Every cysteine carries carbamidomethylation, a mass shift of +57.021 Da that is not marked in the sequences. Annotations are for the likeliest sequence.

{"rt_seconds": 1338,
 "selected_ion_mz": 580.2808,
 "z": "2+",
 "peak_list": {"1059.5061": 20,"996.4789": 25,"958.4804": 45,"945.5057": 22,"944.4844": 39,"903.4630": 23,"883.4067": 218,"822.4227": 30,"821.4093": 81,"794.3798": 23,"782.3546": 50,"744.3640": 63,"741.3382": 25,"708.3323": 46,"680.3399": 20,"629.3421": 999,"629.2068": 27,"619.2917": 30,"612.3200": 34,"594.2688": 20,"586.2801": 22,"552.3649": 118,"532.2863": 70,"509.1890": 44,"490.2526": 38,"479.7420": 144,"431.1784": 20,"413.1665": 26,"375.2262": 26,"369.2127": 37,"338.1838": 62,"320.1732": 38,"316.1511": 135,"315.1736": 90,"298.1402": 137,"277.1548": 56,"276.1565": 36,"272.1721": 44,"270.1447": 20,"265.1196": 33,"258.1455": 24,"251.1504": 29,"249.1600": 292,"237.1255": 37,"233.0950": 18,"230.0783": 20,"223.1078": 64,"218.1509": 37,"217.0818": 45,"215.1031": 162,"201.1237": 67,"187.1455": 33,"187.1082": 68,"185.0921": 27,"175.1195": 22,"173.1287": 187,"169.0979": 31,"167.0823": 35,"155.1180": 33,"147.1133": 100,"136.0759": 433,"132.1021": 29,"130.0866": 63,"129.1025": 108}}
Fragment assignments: 147.1133 is y1, 276.1565 is y2, 375.2262 is y3, 490.2526 is y4, 619.2917 is y5, 782.3546 is y6, 883.4067 is y7, 996.4789 is y8, 277.1548 is b2, 129.1025 is y1-H2O, 130.0866 is y1-NH3, 258.1455 is y2-H2O, 249.1600 is a2, 509.1890 is int. TYED, 136.0759 is Y immonium
Candidates:
1) YITYEDVEK (prob. 99%)
Formula: C53H78N10O19 | Intensity explained: 31% | Bonds covered: 8 of 8 | Neutral mass: 1158.547 Da | Residues whose order the peaks leave open: none
Probably mixed in: VDTVDPPYPR [z=2] - 175.1195 is y1, 215.1031 is b2, 272.1721 is y2, 316.1511 is b3, 532.2863 is y4, 629.3421 is y5, 944.4844 is y8, 1059.5061 is y9

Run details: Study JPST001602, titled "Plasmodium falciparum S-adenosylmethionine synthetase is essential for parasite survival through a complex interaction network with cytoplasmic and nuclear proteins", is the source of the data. Conditions of this sample: organism: Plasmodium falciparum; strain: NF54; extract: streptavidin pull-down of biotinylated proteins; method: nanoLC-MS/MS Orbitrap Exploris 480 DDA positive mode. The proteins were cleaved with trypsin. Which fragmentation method? HCD.